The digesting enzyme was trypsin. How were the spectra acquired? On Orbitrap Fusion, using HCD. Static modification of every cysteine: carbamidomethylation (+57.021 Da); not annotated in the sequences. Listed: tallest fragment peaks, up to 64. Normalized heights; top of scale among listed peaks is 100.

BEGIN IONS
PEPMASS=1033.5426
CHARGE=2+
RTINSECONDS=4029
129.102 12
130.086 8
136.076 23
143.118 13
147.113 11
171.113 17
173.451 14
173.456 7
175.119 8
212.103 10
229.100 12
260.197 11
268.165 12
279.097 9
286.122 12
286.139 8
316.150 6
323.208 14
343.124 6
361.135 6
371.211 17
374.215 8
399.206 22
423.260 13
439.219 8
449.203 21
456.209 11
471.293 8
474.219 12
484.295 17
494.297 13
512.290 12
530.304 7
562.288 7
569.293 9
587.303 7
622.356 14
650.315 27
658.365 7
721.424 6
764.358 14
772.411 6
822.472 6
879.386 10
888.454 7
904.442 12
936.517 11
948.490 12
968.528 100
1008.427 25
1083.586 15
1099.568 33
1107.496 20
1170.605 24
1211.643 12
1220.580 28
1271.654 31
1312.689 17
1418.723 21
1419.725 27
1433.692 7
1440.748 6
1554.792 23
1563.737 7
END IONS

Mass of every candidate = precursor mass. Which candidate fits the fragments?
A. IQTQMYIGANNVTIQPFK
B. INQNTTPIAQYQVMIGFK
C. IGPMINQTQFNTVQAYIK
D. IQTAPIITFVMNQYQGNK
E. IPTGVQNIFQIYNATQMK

C

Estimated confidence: secure, 99%
Peaks accounted for: y1-H2O = 129.102, y1-NH3 = 130.086, immonium Y = 136.076, a2 = 143.118, y1 = 147.113, b2 = 171.113, y2 = 260.197, b3 = 268.165, int. GPM = 286.122, a4 = 371.211, b4 = 399.206, y3 = 423.260, a5 = 484.295, y4 = 494.297, b5 = 512.290, y5 = 622.356, y6 = 721.424, y7 = 822.472, y8 = 936.517, y16++ = 948.490, y9 = 1083.586, y10 = 1211.643, y11 = 1312.689, y12 = 1440.748, y13 = 1554.792